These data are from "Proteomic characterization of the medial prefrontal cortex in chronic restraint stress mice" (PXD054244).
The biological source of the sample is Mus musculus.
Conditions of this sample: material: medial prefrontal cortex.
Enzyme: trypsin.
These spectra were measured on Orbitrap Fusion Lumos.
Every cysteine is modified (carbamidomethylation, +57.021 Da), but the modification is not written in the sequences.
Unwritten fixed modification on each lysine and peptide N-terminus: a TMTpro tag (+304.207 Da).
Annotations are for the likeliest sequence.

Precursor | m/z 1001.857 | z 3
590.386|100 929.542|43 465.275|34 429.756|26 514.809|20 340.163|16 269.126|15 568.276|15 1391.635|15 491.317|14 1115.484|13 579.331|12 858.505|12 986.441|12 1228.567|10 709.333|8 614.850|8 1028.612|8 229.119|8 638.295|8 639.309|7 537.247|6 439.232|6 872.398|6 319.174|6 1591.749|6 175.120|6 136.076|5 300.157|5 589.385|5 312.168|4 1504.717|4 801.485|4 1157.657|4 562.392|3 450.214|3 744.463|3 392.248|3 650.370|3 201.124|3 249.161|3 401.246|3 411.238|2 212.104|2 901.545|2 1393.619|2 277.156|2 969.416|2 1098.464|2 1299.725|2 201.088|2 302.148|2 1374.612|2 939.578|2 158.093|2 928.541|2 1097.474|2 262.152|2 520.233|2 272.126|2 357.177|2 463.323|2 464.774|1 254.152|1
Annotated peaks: 590.386 b3; 929.542 b8; 340.163 PGGGA internal; 269.126 y5++; 1391.635 y12; 491.317 b2; 1115.484 y10; 858.505 b7; 986.441 y9; 1228.567 y11; 709.333 y7; 1028.612 b9; 229.119 VE internal; 638.295 y6; 537.247 y5; 439.232 PGGGAV internal; 872.398 y8; 319.174 y3; 1591.749 y14; 175.120 y1; 136.076 imm(Y); 300.157 AVE internal; 1504.717 y13; 801.485 b6; 1157.657 b10; 562.392 a3; 450.214 y4; 744.463 b5; 392.248 b1; 201.124 LS internal; 249.161 IY-CO internal; 212.104 PGG internal; 901.545 a8; 277.156 IY internal; 969.416 y9-NH3; 1098.464 y10-NH3; 1299.725 b12; 201.088 EA internal; 302.148 y3-NH3; 1374.612 y12-NH3; 158.093 y1-NH3; 1097.474 y10-H2O; 262.152 y2; 272.126 EAA internal; 357.177 LEN internal; 463.323 a2; 254.152 VPG internal
Sequences that fit:
1. SVVPGGGAVEAALSIYLENYATSMGSR - 0.99
Calculated mass: 3002.5344 Da; Share of listed intensity explained: 72%; Bonds covered: 24 of 26; Protein match: T-complex protein 1 subunit alpha (Tcp1, P11983); Protein positions: 407-433; Protein's organism: Mus musculus; Measured neutral mass: 3002.549 Da; Stretches of unproven order: P4-G5